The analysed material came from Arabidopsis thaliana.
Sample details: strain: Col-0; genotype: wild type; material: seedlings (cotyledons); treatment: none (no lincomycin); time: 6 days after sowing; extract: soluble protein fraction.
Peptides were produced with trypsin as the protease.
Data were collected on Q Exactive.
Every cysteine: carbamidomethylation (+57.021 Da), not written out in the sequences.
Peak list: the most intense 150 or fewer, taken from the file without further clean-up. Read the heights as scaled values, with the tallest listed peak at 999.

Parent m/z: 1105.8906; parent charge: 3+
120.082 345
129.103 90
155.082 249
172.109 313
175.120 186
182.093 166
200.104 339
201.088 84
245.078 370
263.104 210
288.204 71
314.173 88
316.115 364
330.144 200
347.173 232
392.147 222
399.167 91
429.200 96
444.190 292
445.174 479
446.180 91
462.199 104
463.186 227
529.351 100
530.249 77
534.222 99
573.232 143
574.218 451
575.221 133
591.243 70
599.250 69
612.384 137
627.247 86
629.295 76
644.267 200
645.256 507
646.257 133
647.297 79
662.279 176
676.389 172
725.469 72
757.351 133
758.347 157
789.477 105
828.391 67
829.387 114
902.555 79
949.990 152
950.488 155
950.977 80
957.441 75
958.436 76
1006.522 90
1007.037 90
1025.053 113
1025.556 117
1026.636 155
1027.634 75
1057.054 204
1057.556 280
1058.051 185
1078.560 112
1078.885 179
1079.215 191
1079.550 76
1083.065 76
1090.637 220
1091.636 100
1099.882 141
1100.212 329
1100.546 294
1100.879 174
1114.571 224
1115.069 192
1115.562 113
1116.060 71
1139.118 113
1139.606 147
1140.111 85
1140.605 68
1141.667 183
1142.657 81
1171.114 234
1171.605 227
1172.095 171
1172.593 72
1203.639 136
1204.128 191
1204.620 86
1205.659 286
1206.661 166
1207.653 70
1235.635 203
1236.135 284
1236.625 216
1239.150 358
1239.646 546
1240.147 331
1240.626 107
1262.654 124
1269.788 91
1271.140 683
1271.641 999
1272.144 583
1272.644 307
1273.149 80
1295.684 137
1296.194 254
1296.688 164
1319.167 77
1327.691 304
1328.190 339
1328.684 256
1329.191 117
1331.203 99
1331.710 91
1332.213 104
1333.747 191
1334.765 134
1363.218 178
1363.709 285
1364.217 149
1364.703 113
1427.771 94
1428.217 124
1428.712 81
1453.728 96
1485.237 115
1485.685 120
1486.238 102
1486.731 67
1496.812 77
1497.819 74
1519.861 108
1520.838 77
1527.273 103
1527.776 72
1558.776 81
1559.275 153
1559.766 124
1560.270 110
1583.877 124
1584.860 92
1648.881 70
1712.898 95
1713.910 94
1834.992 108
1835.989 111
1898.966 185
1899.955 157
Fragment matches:
175.120	y1
288.204	y2
529.351	y4
676.389	y5
789.477	y6
902.555	y7
1090.637	y9
1205.659	y10
1333.747	y11
1496.812	y12
1583.877	y13
1712.898	y14
1898.966	y16
949.990	y16^2
1006.522	y17^2
1057.054	y18^2
1114.571	y19^2
1171.114	y20^2
1235.635	y21^2
1271.140	y22^2
1327.691	y23^2
1363.218	y24^2
1485.237	y26^2
1558.776	y27^2
200.104	b2
347.173	b3
462.199	b4
591.243	b5
662.279	b6
612.384	y5-CH4SO
725.469	y6-CH4SO
1026.636	y9-CH4SO
1141.667	y10-CH4SO
1519.861	y13-CH4SO
1025.053	y18-CH4SO^2
1239.150	y22-CH4SO^2
1262.654	y22-NH3^2
1295.684	y23-CH4SO^2
1319.167	y23-NH3^2
1331.203	y24-CH4SO^2
182.093	b2-H2O
330.144	b3-NH3
444.190	b4-H2O
445.174	b4-NH3
573.232	b5-H2O
574.218	b5-NH3
644.267	b6-H2O
645.256	b6-NH3
757.351	b7-H2O
758.347	b7-NH3
828.391	b8-H2O
829.387	b8-NH3
957.441	b9-H2O
958.436	b9-NH3
172.109	a2
1099.882	precursor-H2O^3
1100.212	precursor-NH3^3
201.088	int EA
245.078	int DE
263.104	int FD
314.173	int EAI
316.115	int DEA
392.147	int FDE
429.200	int DEAI
463.186	int AFDE
120.082	Imm-F
446.180	b4-NH3 M+1
575.221	b5-NH3 M+1
646.257	b6-NH3 M+1
950.488	y16^2 M+1
1025.556	y18-CH4SO^2 M+1
1027.634	y9-CH4SO M+1
1057.556	y18^2 M+1
1058.051	y18^2 M+2
1091.636	y9 M+1
1100.546	precursor-NH3^3 M+1
1100.879	precursor-NH3^3 M+2
1115.069	y19^2 M+1
1115.562	y19^2 M+2
1116.060	y19^2 M+3
1206.661	y10 M+1
1236.135	y21^2 M+1
1239.646	y22-CH4SO^2 M+1
1240.147	y22-CH4SO^2 M+2
1271.641	y22^2 M+1
1272.144	y22^2 M+2
1272.644	y22^2 M+3
1296.194	y23-CH4SO^2 M+1
1296.688	y23-CH4SO^2 M+2
1328.190	y23^2 M+1
1328.684	y23^2 M+2
1329.191	y23^2 M+3
1331.710	y24-CH4SO^2 M+1
1332.213	y24-CH4SO^2 M+2
1363.709	y24^2 M+1
1364.217	y24^2 M+2
1497.819	y12 M+1
1559.275	y27^2 M+1
1559.766	y27^2 M+2
1560.270	y27^2 M+3
1713.910	y14 M+1
1899.955	y16 M+1
Assignment: QAFDEAIAELDTLGEESYKDSTLIM[Oxidation]QLLR
Probability: 0.99
Molecular formula: C144H231N35O52S
Theoretical neutral mass: 3314.6228 Da
Precursor error: +8.2 ppm
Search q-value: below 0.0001